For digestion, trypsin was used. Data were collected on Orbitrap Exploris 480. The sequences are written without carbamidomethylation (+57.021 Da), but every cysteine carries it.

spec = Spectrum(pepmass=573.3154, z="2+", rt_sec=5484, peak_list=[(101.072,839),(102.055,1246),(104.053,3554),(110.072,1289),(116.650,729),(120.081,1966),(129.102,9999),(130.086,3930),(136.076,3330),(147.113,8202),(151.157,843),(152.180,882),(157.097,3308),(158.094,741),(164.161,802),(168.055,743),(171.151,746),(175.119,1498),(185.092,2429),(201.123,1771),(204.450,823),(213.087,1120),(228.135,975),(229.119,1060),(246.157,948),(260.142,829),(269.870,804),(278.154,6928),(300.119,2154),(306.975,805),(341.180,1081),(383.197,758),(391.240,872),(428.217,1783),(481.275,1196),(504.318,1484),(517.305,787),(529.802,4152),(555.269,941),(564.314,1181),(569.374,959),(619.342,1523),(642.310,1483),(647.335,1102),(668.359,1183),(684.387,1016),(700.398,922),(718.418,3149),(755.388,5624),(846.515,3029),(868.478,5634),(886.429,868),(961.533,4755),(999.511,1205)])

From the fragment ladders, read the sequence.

The 2+ precursor ion, m/z 573.3154, has neutral mass 1144.616 Da.

y series, read from the C-terminus, beginning at water plus a proton (19.018):
y1 147.113: +128.095 = K
y2 278.154: +131.041 = M
y3 391.240: +113.086 = L/I
y4 504.318: +113.078 = L/I
y5 619.342: +115.024 = D
y6 718.418: +99.076 = V
y7 846.515: +128.097 = K
y8 961.533: +115.018 = D
Taking the last y ion from MH+ leaves 184.09 = possibly P + S

The b series goes from the N-terminus, and its starting value is a proton (1.007):
b2 185.092: +184.085 = possibly P + S
b3 300.119: +115.027 = D
b4 428.217: +128.098 = K
b6 642.310: +214.093 = possibly D + V
b7 755.388: +113.078 = L/I
b8 868.478: +113.090 = L/I
b9 999.511: +131.033 = M
From the last b ion to the whole peptide (MH+, less water): 128.10 = K

Sequence with mass gaps: <184.085>DKVDLLMK. L stands for leucine or isoleucine, which have the same mass.

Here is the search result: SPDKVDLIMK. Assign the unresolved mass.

SP weighs 184.085, for the gap of 184.085.
Calculated mass 1144.616 Da; observed 1144.616 Da.

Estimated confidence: 0.99
Peak identities: 104.053: imm M, 129.102: y1-H2O, 130.086: y1-NH3, 147.113: y1, 157.097: a2, 185.092: b2, 201.123: internal DL-CO, 213.087: internal PD, 229.119: internal DL, 260.142: y2-H2O, 278.154: y2, 300.119: b3, 341.180: internal PDK, 391.240: y3, 428.217: b4, 481.275: y8²⁺, 504.318: y4, 529.802: y9²⁺, 564.314: prec-H2O²⁺, 619.342: y5, 642.310: b6, 668.359: internal PDKVDL, 700.398: y6-H2O, 718.418: y6, 755.388: b7, 846.515: y7, 868.478: b8, 961.533: y8, 999.511: b9